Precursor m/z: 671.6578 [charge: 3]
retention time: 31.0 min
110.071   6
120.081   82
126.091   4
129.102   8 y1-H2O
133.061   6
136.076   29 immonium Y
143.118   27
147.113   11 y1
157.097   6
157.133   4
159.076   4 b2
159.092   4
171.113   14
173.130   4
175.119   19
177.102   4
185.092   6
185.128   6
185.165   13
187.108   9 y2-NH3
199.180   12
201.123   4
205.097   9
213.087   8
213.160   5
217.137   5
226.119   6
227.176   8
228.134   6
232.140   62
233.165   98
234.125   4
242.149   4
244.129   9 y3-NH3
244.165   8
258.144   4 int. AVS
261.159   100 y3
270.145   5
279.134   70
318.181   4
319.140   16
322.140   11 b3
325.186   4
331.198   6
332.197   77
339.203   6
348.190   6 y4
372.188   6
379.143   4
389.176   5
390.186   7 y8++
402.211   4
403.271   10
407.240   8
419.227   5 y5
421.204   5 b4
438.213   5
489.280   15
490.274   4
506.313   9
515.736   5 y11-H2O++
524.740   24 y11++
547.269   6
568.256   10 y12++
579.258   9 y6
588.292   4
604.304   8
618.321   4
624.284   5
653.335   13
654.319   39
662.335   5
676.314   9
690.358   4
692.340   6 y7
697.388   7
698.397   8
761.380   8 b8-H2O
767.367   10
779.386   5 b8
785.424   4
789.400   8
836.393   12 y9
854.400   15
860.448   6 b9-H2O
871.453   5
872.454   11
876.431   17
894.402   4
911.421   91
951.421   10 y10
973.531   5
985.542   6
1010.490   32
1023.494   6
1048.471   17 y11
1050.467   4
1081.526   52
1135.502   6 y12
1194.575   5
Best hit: TGYVSTVAVSPDGSLC[+57.0215]ASGGK 99%
Mods: carbamidomethylation on C16
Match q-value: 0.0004
Protein match: Small ribosomal subunit protein RACK1z (RACK1A, O24456)
Protein positions: 194-214
Observed mass: 2011.952 Da
Stretches of unproven order: T1-G2, S5-A8

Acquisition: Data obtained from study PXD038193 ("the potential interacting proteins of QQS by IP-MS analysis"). The sample derives from Arabidopsis thaliana. Experimental condition: material: anthers; time: flower stage 12-15; genotype: QQS overexpression (35S:QQS-GFP); extract: anti-GFP immunoprecipitation. Proteolytic enzyme: trypsin. For these measurements the instrument was LTQ and fragmentation was done by HCD.